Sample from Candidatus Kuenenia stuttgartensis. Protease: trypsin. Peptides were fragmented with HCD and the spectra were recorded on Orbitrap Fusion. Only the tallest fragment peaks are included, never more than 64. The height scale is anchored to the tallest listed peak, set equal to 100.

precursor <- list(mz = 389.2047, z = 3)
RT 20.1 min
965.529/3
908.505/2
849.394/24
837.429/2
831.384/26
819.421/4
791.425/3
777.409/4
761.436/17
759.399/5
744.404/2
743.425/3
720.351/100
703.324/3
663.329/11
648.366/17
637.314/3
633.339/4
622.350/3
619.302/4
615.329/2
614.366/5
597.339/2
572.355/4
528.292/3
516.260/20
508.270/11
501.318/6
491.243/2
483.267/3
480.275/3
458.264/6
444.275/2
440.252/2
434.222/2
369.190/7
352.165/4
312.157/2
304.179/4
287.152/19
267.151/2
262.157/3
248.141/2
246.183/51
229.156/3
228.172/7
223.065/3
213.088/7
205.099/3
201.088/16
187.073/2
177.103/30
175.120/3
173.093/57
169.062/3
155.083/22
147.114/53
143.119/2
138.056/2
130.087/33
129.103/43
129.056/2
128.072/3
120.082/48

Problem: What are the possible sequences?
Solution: AEGFFRPDVK - 0.99

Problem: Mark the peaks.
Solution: 147.11 = y1, 246.18 = y2, 458.26 = y4, 614.37 = y5, 761.44 = y6, 908.51 = y7, 965.53 = y8, 483.27 = y8(2+), 201.09 = b2, 129.10 = y1-H2O, 130.09 = y1-NH3, 228.17 = y2-H2O, 229.16 = y2-NH3, 440.25 = y4-H2O, 597.34 = y5-NH3, 743.43 = y6-H2O, 744.40 = y6-NH3, 173.09 = a2, 169.06 = internal-EG-H2O, 177.10 = internal-GF-CO, 187.07 = internal-EG, 205.10 = internal-GF, 213.09 = internal-PD, 304.18 = internal-FR, 312.16 = internal-PDV, 369.19 = internal-RPD, 508.27 = internal-GFFR, 516.26 = internal-FRPD, 120.08 = imm(F)

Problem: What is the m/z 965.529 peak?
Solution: m/z 965.529 is labelled y8, which refers to the last 8 residues (GFFRPDVK), charge 1+.